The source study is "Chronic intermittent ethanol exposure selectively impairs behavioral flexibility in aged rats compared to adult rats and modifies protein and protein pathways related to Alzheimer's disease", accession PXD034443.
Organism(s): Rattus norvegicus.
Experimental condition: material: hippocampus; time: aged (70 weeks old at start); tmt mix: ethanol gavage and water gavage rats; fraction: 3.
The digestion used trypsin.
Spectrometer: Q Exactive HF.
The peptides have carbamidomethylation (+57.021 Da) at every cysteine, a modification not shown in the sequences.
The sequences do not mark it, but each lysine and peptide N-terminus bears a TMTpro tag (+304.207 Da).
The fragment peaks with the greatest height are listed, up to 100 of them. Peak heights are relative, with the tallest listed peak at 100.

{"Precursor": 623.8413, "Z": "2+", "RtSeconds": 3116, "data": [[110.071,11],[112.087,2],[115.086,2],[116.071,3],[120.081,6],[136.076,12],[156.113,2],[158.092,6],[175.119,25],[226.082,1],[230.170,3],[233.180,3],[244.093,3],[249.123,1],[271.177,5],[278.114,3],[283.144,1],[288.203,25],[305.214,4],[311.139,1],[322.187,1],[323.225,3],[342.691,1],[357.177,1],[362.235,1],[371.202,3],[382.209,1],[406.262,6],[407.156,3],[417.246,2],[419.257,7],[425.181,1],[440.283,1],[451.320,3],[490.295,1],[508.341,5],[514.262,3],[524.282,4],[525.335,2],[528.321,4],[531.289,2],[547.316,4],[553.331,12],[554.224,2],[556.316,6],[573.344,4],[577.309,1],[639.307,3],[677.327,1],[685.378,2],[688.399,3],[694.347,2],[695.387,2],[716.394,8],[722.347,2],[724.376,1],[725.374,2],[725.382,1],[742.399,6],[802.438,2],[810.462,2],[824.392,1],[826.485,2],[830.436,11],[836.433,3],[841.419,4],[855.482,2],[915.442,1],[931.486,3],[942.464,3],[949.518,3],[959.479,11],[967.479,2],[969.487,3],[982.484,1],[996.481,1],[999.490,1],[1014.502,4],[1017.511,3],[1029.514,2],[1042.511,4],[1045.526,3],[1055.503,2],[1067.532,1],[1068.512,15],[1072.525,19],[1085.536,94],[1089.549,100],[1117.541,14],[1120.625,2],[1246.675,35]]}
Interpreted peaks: 112.087 = imm R-NH3 | 120.081 = imm F | 136.076 = imm Y | 158.092 = y1-NH3+ | 175.119 = y1+ | 271.177 = y2-NH3+ | 288.203 = y2+ | 305.214 = cleaved tag | 357.177 = int. NEL | 406.262 = b1+ | 407.156 = int. YNE | 417.246 = y3+ | 425.181 = int. FYN | 514.262 = y4-NH3+ | 525.335 = a2+ | 531.289 = y4+ | 553.331 = b2+ | 554.224 = int. FYNE | 677.327 = y5-NH3+ | 688.399 = a3+ | 694.347 = y5+ | 716.394 = b3+ | 802.438 = a4+ | 824.392 = y6-NH3+ | 830.436 = b4+ | 841.419 = y6+ | 931.486 = a5+ | 959.479 = b5+ | 1246.675 = p+
Potential peptides:
1. TFYNELR 0.99
Modified residues: only the fixed ones; Precursor error: +0.2 ppm; Share of listed intensity explained: 34%; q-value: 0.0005; Precursor neutral mass: 1245.668 Da; Cleavage: one end was not made by the enzyme; Order taken from the database: none